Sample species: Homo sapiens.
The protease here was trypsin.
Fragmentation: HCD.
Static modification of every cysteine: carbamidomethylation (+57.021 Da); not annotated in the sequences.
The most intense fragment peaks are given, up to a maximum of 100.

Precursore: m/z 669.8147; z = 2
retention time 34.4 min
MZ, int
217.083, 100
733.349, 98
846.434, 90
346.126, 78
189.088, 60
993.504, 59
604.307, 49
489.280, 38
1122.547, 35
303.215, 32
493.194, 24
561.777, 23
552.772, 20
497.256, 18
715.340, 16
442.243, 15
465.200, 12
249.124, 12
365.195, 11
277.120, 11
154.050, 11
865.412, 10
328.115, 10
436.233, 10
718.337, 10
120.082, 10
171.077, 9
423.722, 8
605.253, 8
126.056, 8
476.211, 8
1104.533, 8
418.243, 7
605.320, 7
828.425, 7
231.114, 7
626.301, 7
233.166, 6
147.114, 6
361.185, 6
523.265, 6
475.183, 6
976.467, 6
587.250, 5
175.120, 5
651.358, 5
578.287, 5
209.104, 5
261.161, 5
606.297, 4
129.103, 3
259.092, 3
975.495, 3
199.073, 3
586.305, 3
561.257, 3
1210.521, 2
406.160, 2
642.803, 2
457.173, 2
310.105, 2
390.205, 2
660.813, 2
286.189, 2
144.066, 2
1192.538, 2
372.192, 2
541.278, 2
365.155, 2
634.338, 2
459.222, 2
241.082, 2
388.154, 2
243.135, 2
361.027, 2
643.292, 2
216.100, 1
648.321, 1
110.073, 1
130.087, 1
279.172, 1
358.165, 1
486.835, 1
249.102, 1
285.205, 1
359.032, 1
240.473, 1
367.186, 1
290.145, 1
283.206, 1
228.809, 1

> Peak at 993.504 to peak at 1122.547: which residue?
Difference 129.043, in line with glutamate (E) (residue mass 129.043).

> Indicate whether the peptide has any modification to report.
Yes. To be listed: deamidation on Q2.

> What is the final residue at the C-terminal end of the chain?
Lysine, i.e. K.

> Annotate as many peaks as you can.
147.114	y1
303.215	y2
418.243	y3
489.280	y4
604.307	y5
733.349	y6
846.434	y7
423.722	y7²⁺
993.504	y8
497.256	y8²⁺
1122.547	y9
561.777	y9²⁺
626.301	y10²⁺
217.083	b2
346.126	b3
493.194	b4
129.103	y1-H2O
130.087	y1-NH3
285.205	y2-H2O
286.189	y2-NH3
715.340	y6-H2O
828.425	y7-H2O
975.495	y8-H2O
1104.533	y9-H2O
552.772	y9-H2O²⁺
199.073	b2-H2O
328.115	b3-H2O
475.183	b4-H2O
189.088	a2
465.200	a4
660.813	p-H2O²⁺
233.166	FL-CO internal
241.082	Q[+0.9840]E-H2O internal
243.135	LE internal
249.124	EF-CO internal
259.092	Q[+0.9840]E internal
261.161	FL internal
277.120	EF internal
358.165	LED internal
372.192	EFL-H2O internal
388.154	Q[+0.9840]EF-H2O internal
390.205	EFL internal
406.160	Q[+0.9840]EF internal
120.082	imm(F)

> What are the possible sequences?
SQ[+0.9840]EFLEDADRK (prob. 0.99)